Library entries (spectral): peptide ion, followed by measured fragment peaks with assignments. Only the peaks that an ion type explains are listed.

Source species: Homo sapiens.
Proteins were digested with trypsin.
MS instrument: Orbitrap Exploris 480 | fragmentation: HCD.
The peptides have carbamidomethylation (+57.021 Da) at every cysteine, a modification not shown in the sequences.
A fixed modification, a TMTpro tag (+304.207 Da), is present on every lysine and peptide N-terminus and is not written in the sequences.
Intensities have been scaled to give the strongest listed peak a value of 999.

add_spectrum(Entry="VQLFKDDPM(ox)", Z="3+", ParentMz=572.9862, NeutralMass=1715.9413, peak_list=[(120.081, 487, "immonium F"), (166.053, 356, "y1"), (199.107, 258, "y2-CH4SO"), (263.105, 999, "y2"), (305.214, 154, "whole tag"), (376.287, 54, "a1"), (378.132, 29, "y3"), (404.282, 280, "b1"), (504.348, 21, "a2"), (532.340, 353, "b2"), (548.336, 42, "KD internal"), (612.900, 39, "b5^2"), (617.429, 51, "a3"), (628.398, 21, "b3-NH3"), (645.424, 222, "b3"), (663.361, 99, "KDD internal"), (670.415, 63, "b6^2"), (727.927, 189, "b7^2"), (792.494, 55, "b4"), (810.429, 109, "FKDD internal"), (861.458, 22, "y5-CH4SO"), (1008.531, 20, "y6-CH4SO")])
Confidence: 0.99

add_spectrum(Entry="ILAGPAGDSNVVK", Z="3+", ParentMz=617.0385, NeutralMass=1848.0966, peak_list=[(141.102, 76, "PA-CO internal"), (155.081, 40, "GP internal"), (169.097, 83, "PA internal"), (186.123, 110, "NV-CO internal"), (202.082, 36, "SN internal"), (214.118, 51, "NV internal"), (226.118, 68, "AGP internal"), (283.140, 41, "GPAG internal"), (299.099, 45, "DSN-H2O internal"), (305.214, 218, "whole tag"), (317.109, 39, "DSN internal"), (341.145, 59, "PAGD internal"), (374.131, 31, "GDSN internal"), (390.303, 123, "a1"), (418.298, 321, "b1"), (428.177, 44, "PAGDS internal"), (451.319, 898, "y1"), (531.382, 302, "b2"), (550.388, 889, "y2"), (602.419, 337, "b3"), (649.456, 128, "y3"), (659.440, 999, "b4"), (763.498, 87, "y4"), (799.535, 62, "a6"), (827.530, 229, "b6"), (850.533, 33, "y5"), (884.550, 110, "b7"), (999.577, 38, "b8"), (1022.579, 30, "y7")])
Confidence: 0.99

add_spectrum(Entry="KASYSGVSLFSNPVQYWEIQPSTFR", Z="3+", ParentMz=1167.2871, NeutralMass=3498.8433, peak_list=[(120.081, 451, "immonium F"), (136.075, 206, "immonium Y"), (159.092, 190, "immonium W"), (169.133, 121, "PV-CO internal"), (175.119, 310, "y1"), (197.128, 173, "PV internal"), (201.123, 91, "SL internal"), (305.214, 389, "whole tag"), (325.186, 160, "PVQ internal"), (590.292, 129, "y5-NH3"), (601.854, 242, "b6^2"), (607.319, 461, "y5"), (651.387, 398, "b7^2"), (685.899, 159, "b8-H2O^2"), (694.905, 999, "b8^2"), (735.379, 223, "y6"), (737.516, 112, "b1"), (742.440, 278, "b9-H2O^2"), (751.447, 463, "b9^2"), (824.982, 270, "b10^2"), (848.462, 209, "y7"), (859.494, 137, "b11-H2O^2"), (868.492, 211, "b11^2"), (917.008, 106, "b12-NH3^2"), (925.516, 451, "b12^2"), (977.502, 308, "y8"), (1023.574, 136, "b14^2"), (1163.585, 388, "y9"), (1326.643, 376, "y10"), (1454.707, 372, "y11"), (1648.945, 98, "b10"), (1650.828, 400, "y13")])
Confidence: 0.99

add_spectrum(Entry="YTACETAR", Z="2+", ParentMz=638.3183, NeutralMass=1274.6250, peak_list=[(112.087, 193, "immonium R-NH3"), (136.075, 126, "immonium Y"), (158.092, 334, "y1-NH3"), (175.119, 999, "y1"), (229.129, 100, "y2-NH3"), (246.156, 110, "y2"), (305.214, 550, "whole tag"), (330.177, 122, "y3-NH3"), (347.203, 325, "y3"), (468.277, 207, "b1"), (569.324, 149, "b2"), (640.361, 341, "b3"), (707.314, 130, "y6"), (800.393, 164, "b4"), (808.362, 236, "y7"), (929.431, 118, "b5")])
Confidence: 0.99